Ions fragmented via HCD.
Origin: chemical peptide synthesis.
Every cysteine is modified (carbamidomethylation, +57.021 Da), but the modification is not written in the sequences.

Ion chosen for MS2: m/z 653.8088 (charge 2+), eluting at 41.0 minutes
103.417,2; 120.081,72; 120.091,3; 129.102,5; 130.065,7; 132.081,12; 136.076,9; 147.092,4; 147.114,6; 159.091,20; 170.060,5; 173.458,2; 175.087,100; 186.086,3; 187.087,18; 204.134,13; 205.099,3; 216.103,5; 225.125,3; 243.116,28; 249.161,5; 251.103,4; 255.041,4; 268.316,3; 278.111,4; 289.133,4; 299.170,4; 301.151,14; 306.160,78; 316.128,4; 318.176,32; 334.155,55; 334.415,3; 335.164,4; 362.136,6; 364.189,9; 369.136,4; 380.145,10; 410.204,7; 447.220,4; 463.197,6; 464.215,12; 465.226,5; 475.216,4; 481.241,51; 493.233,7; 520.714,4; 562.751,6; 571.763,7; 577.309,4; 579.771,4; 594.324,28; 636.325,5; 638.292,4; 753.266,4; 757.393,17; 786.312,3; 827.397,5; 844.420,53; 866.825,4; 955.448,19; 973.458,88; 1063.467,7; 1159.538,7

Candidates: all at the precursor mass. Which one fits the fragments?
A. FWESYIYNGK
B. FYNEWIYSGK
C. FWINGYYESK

A, i.e. FWESYIYNGK. Matched b and y ions by option: 11 for A, 3 for B and 4 for C.

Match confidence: 0.99
Peak annotations:
y8 973.458
a2 306.160
F immonium 120.081
b2 334.155
y7 844.420
y4 481.241
y3 318.176
y5 594.324
W immonium 159.091
y8-18 955.448
y6 757.393
y3-17 301.151
y2 204.134
y4-17 464.215
ESY internal 380.145
Y immonium 136.076
SYI internal 364.189
ESYI internal 493.233
y9-17^2+ 571.763
y9 1159.538
b3 463.197
ESY-18 internal 362.136
y1 147.114
y1-18 129.102
y7-17 827.397
YN internal 278.111
WE internal 316.128
SY internal 251.103